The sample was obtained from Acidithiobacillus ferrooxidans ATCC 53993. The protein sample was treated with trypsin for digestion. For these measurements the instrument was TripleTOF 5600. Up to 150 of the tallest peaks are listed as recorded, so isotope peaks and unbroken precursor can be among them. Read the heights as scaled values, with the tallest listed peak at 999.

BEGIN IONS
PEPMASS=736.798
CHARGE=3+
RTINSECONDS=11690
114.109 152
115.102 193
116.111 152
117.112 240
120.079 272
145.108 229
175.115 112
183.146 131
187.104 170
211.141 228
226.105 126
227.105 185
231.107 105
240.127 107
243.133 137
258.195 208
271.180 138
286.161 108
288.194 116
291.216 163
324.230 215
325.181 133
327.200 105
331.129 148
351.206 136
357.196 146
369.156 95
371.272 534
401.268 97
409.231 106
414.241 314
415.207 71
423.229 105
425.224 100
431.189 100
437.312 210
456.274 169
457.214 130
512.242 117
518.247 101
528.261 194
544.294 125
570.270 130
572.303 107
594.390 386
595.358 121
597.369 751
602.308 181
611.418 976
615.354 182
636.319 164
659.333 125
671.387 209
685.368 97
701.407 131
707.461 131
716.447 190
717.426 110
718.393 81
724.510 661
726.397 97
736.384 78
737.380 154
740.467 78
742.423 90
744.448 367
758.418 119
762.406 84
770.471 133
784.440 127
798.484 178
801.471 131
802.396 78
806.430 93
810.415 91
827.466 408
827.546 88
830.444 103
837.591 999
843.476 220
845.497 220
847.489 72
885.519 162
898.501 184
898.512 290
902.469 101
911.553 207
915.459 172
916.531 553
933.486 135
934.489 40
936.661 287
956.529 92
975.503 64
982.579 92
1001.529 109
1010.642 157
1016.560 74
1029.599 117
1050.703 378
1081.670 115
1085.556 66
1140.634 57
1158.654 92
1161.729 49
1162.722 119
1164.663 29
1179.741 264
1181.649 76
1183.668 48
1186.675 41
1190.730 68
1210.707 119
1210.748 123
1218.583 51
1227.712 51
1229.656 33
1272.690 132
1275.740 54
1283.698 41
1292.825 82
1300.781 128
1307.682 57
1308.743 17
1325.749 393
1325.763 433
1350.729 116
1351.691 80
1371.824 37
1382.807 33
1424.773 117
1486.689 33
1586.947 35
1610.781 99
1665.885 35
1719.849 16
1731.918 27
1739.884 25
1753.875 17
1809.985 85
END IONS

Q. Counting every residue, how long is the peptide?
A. Residues: 18.

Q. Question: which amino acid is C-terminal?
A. R, arginine.

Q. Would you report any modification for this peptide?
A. Yes. What should be reported: an iTRAQ 4-plex tag on the N-terminus.

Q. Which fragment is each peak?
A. [(611.418, "y5"), (724.510, "y6"), (837.591, "y7"), (936.661, "y8"), (1050.703, "y9"), (1179.741, "y10"), (1292.825, "y11"), (258.195, "b1"), (371.272, "b2"), (597.369, "b4"), (744.448, "b5"), (845.497, "b6"), (916.531, "b7"), (1029.599, "b8"), (1158.654, "b9"), (1272.690, "b10"), (271.180, "y2-NH3"), (594.390, "y5-NH3"), (1161.729, "y10-H2O"), (1162.722, "y10-NH3"), (827.466, "b6-H2O"), (898.512, "b7-H2O"), (1140.634, "b9-H2O"), (716.447, "a5"), (243.133, "LE internal"), (324.230, "LLP internal"), (327.200, "NVL internal"), (437.312, "LLPL internal"), (120.079, "immonium F"), (145.108, "cleaved tag"), (114.109, "reporter"), (115.102, "reporter"), (116.111, "reporter"), (117.112, "reporter")]

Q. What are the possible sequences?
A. {"[iTRAQ4plex]-LLPEFTALENVLLPLLIR": "fairly confident"}

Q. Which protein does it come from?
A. ABC transporter ATP-binding protein (DN052_05830, A0A2W1K6A3), residues 99 to 116 (not unique: other genes encoding it, 1).

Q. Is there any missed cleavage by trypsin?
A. No.